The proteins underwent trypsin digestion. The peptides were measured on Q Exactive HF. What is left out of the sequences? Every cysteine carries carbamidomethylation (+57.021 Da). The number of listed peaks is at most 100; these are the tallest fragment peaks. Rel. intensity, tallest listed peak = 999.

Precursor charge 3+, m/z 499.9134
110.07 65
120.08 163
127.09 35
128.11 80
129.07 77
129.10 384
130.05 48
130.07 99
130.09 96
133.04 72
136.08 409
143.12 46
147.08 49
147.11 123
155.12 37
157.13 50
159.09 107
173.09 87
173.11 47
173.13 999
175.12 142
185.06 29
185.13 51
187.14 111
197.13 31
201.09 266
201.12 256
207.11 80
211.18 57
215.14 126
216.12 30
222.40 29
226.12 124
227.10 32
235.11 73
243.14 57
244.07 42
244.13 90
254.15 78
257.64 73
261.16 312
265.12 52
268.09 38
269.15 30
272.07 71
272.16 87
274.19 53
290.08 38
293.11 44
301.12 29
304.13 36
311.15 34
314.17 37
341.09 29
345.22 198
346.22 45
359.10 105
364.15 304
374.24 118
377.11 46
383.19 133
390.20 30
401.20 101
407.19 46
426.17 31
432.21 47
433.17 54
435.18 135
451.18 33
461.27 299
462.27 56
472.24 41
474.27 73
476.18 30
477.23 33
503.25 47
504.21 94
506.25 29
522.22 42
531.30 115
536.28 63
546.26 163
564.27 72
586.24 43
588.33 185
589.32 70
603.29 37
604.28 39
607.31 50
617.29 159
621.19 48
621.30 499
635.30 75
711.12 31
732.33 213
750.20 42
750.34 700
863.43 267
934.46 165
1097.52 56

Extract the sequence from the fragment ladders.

The precursor's neutral mass is 1496.718 Da, given m/z 499.9134 and charge 3+.

y series, read from the C-terminus, starting from water plus a proton (19.018):
y1 147.11: +128.09 = K
y2 261.16: +114.05 = N
y3 374.24: +113.08 = L/I
y4 461.27: +87.03 = S
y5 621.30: +160.03 = C(+57.02)
y6 750.34: +129.04 = E
y7 863.43: +113.09 = L/I
y8 934.46: +71.03 = A
y9 1097.52: +163.06 = Y
The whole peptide (MH+) lies 400.21 above the last y ion, matching a gap (residues unknown)

b ions, from the N-terminus, starting at a proton (1.007):
b2 201.12: +200.11 = a gap that could be L/I + S, or T + V
b3 272.16: +71.04 = A
b4 401.20: +129.04 = E
b5 564.27: +163.07 = Y
b6 635.30: +71.03 = A

From these steps alone: {200.11}AEYALECSLNK. I and L are not distinguished.

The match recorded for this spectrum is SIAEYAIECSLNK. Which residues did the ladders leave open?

Gap 200.11 -> SI (200.116)
Peptide mass: 1496.718 Da (calculated).

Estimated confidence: 99%
Ions assigned:
y1 147.11
y2 261.16
y3 374.24
y4 461.27
y5 621.30
y5^2 311.15
y6 750.34
y7 863.43
y7^2 432.21
y8 934.46
y9 1097.52
b2 201.12
b3 272.16
b4 401.20
b5 564.27
b6 635.30
y1-H2O 129.10
y1-NH3 130.09
y2-NH3 244.13
y5-H2O 603.29
y5-NH3 604.28
y6-H2O 732.33
b3-H2O 254.15
b4-H2O 383.19
b5-H2O 546.26
b6-H2O 617.29
a2 173.13
a6 607.31
internal IA-CO 157.13
internal AE-CO 173.09
internal IA 185.13
internal AE 201.09
internal YA-CO 207.11
internal IE-CO 215.14
internal YA 235.11
internal IE 243.14
internal EY-CO 265.12
internal EC-H2O 272.07
internal EC 290.08
internal EY 293.11
internal IAE 314.17
internal ECS-H2O 359.10
internal AEY 364.15
internal ECS 377.11
internal IAEY 477.23
Imm-C(cam) 133.04
Imm-Y 136.08